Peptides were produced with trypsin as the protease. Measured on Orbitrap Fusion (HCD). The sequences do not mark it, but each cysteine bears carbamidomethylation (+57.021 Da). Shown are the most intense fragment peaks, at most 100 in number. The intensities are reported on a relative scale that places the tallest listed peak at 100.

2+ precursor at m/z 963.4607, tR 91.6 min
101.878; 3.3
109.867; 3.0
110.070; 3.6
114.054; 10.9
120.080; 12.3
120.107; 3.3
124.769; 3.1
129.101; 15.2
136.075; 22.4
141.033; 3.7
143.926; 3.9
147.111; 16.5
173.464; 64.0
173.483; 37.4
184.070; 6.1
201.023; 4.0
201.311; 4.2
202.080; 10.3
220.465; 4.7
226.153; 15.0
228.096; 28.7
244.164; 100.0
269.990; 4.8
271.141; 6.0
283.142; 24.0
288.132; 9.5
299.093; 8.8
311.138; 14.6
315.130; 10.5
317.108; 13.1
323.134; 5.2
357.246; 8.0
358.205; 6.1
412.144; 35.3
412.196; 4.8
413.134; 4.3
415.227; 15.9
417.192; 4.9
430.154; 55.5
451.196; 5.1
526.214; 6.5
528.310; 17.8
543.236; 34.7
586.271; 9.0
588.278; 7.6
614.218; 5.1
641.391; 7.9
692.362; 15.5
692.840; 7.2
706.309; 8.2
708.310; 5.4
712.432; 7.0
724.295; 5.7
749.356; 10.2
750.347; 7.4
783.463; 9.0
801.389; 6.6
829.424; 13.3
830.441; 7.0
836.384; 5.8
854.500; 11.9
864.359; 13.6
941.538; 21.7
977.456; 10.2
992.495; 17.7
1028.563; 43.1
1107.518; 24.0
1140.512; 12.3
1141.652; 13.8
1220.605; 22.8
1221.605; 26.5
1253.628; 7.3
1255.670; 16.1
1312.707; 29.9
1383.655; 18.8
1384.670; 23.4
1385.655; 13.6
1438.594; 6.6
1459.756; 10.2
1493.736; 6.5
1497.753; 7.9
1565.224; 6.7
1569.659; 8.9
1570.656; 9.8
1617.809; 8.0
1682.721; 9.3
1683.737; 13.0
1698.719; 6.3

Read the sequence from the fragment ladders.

Precursor m/z = 963.4607, charge = 2+, neutral mass = 1924.907 Da.

Reading the y ions from the C-terminus, with water plus a proton (19.018) as the start:
y1 147.111: +128.093 = K
y2 244.164: +97.053 = P
y3 357.246: +113.082 = L/I
y ion 829.424: +472.178 = an unassigned stretch
y ion 992.495: +163.071 = Y
y ion 1107.518: +115.023 = D
y ion 1220.605: +113.087 = L/I
y ion 1383.655: +163.050 = Y
Taking the last y ion from MH+ leaves 542.26 = an unassigned stretch

b ions: N-terminus first, starting mass one proton (1.007):
b1 114.054: +113.047 = A with the terminal +42.01
b2 228.096: +114.042 = N
b3 315.130: +87.034 = S
b4 430.154: +115.024 = D
b5 543.236: +113.082 = L/I
b ion 1569.659: +1026.423 = an unassigned stretch
Between the last b ion and the whole peptide (MH+ - H2O): 338.24 = an unassigned stretch

These steps get as far as (+42.01)-ANSDLYLDY[472.178 Da]LPK, leaving the gaps open. L = Leu or Ile.

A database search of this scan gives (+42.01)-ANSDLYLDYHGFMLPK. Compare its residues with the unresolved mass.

Gap 472.178 -> HGFM (472.189)
Its calculated mass is 1924.903 Da, and the precursor gives 1924.907.

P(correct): 99%
Explained peaks:
244.16: y2
430.15: b4
412.14: b4-H2O
543.24: b5
228.10: b2
1221.61: y10 13C
1107.52: y9
1384.67: y11 13C
1220.61: y10
136.08: Imm-Y
1383.66: y11
992.50: y8
147.11: y1
129.10: y1-H2O
226.15: y2-H2O
829.42: y7
317.11: NSD internal
1683.74: b14 13C
120.08: Imm-F
114.05: b1
315.13: b3
1570.66: b13 13C
1682.72: b14
1569.66: b13
357.25: y3
526.21: b5-NH3
110.07: Imm-H